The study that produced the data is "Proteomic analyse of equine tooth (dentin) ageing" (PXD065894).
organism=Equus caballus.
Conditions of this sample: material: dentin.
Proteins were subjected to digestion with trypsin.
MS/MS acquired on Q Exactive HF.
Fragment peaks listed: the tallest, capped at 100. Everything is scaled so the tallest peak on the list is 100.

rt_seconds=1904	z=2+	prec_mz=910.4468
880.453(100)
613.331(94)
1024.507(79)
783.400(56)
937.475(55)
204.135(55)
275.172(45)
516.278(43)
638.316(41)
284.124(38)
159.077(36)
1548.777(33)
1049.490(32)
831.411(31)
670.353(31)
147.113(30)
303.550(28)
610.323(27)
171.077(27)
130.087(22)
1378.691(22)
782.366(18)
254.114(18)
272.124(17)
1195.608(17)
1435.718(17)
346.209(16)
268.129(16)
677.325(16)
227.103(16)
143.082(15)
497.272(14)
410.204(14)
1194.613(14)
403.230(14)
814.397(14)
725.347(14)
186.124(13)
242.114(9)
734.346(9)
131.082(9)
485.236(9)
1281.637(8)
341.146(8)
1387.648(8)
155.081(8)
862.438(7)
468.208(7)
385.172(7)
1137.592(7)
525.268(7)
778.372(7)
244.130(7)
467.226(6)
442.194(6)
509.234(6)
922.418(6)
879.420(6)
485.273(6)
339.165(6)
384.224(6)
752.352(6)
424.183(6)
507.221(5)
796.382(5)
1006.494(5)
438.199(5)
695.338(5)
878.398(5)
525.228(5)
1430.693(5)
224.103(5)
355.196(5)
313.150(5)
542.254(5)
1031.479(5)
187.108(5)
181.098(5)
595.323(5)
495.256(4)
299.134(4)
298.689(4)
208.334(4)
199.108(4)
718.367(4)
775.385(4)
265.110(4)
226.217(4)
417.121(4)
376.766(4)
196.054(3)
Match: TGP[Oxidation]P[Oxidation]GPSGISGPP[Oxidation]GPP[Oxidation]GAAGK, probable, 90%
Molecular formula: C77H122N22O29; Calculated monoisotopic mass: 1818.8748 Da; Precursor mass error: +2.3 ppm; Cleavages seen: 19 of 20; From protein: Collagen type I alpha 2 chain (COL1A2, F6RTI8); Protein positions: 793-813; Taxon: Equus caballus; Observed mass: 1818.879 Da
Fragment annotation: 147.113 -> y1+, 204.135 -> y2+, 275.172 -> y3+, 346.209 -> y4+, 403.230 -> y5+, 516.278 -> y6+, 613.331 -> y7+, 670.353 -> y8+, 783.400 -> y9+, 880.453 -> y10+, 937.475 -> y11+, 1024.507 -> y12+, 1137.592 -> y13+, 1194.613 -> y14+, 1281.637 -> y15+, 1378.691 -> y16+, 1435.718 -> y17+, 718.367 -> y17++, 1548.777 -> y18+, 831.411 -> y19++, 159.077 -> b2+, 272.124 -> b3+, 385.172 -> b4+, 442.194 -> b5+, 796.382 -> b9+, 130.087 -> y1-NH3+, 186.124 -> y2-H2O+, 187.108 -> y2-NH3+, 1006.494 -> y12-H2O+, 254.114 -> b3-H2O+, 424.183 -> b5-H2O+, 778.372 -> b9-H2O+, 131.082 -> a2+, 244.130 -> a3+, 143.082 -> int(AA), 155.081 -> int(GP), 171.077 -> int(GP[Oxidation]), 199.108 -> int(P[Oxidation]P[Oxidation]-CO), 224.103 -> int(GPS-H2O), 227.103 -> int(P[Oxidation]P[Oxidation]), 242.114 -> int(GPS), 268.129 -> int(P[Oxidation]GP), 284.124 -> int(GP[Oxidation]P[Oxidation]), 299.134 -> int(GPSG), 313.150 -> int(P[Oxidation]GAA), 339.165 -> int(PP[Oxidation]GA), 341.146 -> int(GP[Oxidation]P[Oxidation]G), 355.196 -> int(PSGI), 410.204 -> int(PP[Oxidation]GAA), 438.199 -> int(P[Oxidation]GPP[Oxidation]G), 467.226 -> int(PP[Oxidation]GAAG), 468.208 -> int(P[Oxidation]P[Oxidation]GPS), 509.234 -> int(P[Oxidation]GPP[Oxidation]GA), 525.228 -> int(P[Oxidation]P[Oxidation]GPSG), 525.268 -> int(P[Oxidation]GPSGI), 1195.608 -> y14+ M+1